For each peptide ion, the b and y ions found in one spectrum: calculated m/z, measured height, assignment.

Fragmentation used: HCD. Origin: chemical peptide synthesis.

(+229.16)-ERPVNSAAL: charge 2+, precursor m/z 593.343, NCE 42
```text
  132.102 = 49 "y1"
  203.139 = 41 "y2"
  274.176 = 2 "y3"
  356.221 = 8 "b4^2"
  359.213 = 17 "b1"
  413.243 = 32 "b5^2"
  414.240 = 4 "y8^2"
  456.759 = 100 "b6^2"
  475.251 = 3 "y5"
  492.277 = 80 "b7^2"
  515.314 = 16 "b2"
  527.796 = 34 "b8^2"
  612.367 = 3 "b3"
  671.372 = 4 "y7"
  711.435 = 5 "b4"
  825.478 = 9 "b5"
  827.473 = 10 "y8"
  912.510 = 13 "b6"
  983.547 = 11 "b7"
  1054.584 = 4 "b8"
```

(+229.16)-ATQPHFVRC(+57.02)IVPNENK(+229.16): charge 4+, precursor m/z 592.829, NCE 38
```text
  301.207 = 10 "b1"
  367.206 = 2 "y4^2"
  376.276 = 71 "y1"
  382.716 = 26 "b5^2"
  389.559 = 10 "b8^3"
  402.255 = 18 "b2"
  415.732 = 28 "y5^2"
  442.903 = 77 "b9^3"
  456.250 = 10 "b6^2"
  480.597 = 55 "b10^3"
  490.319 = 62 "y2"
  505.785 = 5 "b7^2"
  513.620 = 22 "b11^3"
  530.314 = 67 "b3"
  545.971 = 4 "b12^3"
  583.835 = 20 "b8^2"
  583.986 = 1 "b13^3"
  619.361 = 49 "y3"
  627.000 = 2 "b14^3"
  663.851 = 65 "b9^2"
  679.874 = 2 "y9^2"
  720.393 = 100 "b10^2"
  729.408 = 6 "y10^2"
  733.404 = 40 "y4"
  764.425 = 2 "b5"
  769.927 = 57 "b11^2"
  802.943 = 16 "y11^2"
  830.457 = 62 "y5"
  871.472 = 2 "y12^2"
  875.475 = 9 "b13^2"
  911.494 = 2 "b6"
  929.525 = 2 "y6"
  1010.562 = 2 "b7"
```

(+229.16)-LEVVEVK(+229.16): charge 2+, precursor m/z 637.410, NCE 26
```text
  343.254 = 94 "b1"
  376.276 = 59 "y1"
  472.297 = 97 "b2"
  475.344 = 75 "y2"
  571.365 = 71 "b3"
  604.387 = 77 "y3"
  670.434 = 58 "b4"
  703.455 = 100 "y4"
  799.476 = 69 "b5"
  802.524 = 88 "y5"
  898.545 = 53 "b6"
  931.566 = 93 "y6"
```

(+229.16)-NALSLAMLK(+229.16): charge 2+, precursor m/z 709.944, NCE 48
```text
  344.213 = 100 "b1"
  376.276 = 72 "y1"
  415.250 = 83 "b2"
  489.360 = 26 "y2"
  528.334 = 48 "b3"
  615.366 = 68 "b4"
  620.400 = 14 "y3"
  691.437 = 16 "y4"
  728.450 = 27 "b5"
  799.488 = 27 "b6"
  930.528 = 5 "b7"
```